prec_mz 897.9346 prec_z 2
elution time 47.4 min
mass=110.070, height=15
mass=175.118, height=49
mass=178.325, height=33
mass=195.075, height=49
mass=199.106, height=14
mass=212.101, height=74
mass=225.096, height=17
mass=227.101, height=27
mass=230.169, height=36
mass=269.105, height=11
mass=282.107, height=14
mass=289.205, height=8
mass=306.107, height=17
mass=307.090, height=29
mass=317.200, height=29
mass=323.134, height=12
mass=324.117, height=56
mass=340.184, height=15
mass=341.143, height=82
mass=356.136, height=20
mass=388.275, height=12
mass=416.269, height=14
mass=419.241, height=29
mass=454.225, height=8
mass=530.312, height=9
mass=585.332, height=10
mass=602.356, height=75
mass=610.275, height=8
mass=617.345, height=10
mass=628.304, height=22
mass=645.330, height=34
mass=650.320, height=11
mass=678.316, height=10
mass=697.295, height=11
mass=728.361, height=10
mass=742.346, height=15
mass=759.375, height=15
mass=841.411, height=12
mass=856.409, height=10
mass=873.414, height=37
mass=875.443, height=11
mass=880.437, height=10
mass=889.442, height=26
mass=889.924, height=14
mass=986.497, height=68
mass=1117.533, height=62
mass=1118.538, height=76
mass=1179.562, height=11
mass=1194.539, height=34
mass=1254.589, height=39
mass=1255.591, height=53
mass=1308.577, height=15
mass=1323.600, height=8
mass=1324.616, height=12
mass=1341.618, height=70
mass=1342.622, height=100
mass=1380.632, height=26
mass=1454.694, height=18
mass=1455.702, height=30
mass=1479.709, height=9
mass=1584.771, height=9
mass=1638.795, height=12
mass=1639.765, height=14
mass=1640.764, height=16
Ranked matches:
1. NPEISHMLNNPELMR - 99%
Modifications: none
Monoisotopic mass: 1793.8553 Da
Share of listed intensity explained: 68%
Observed mass: 1793.855 Da
Residues whose order the peaks leave open: N1-P2, P11-E12, L13-M14
Peaks accounted for: 1342.622 y11 isotope | 341.143 b3 | 1118.538 y9 isotope | 212.101 b2 | 1341.618 y11 | 986.497 y8 | 1117.533 y9 | 324.117 b3-NH3 | 1255.591 y10 isotope | 175.118 y1 | 195.075 b2-NH3 | 1254.589 y10 | 873.414 y7 | 645.330 y5 | 1455.702 y12 isotope | 419.241 y3 | 227.101 internal-PE | 628.304 y5-NH3 | 356.136 internal-SHM | 1454.694 y12 | 225.096 internal-SH | 110.070 imm H | 340.184 internal-PEI | 759.375 y6 | 742.346 y6-NH3 | 199.106 internal-PE-CO | 323.134 b3-H2O | 1324.616 y11-NH3 | 650.320 a6 | 269.105 internal-HM | 678.316 b6 | 454.225 b4 | 1323.600 y11-H2O

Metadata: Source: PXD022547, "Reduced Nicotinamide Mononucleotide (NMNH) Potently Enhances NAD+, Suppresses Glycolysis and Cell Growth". The sample comes from Homo sapiens. Sample conditions: material: cultured cells. Digested with trypsin. The instrument was Orbitrap Fusion Lumos, and the fragmentation method was HCD.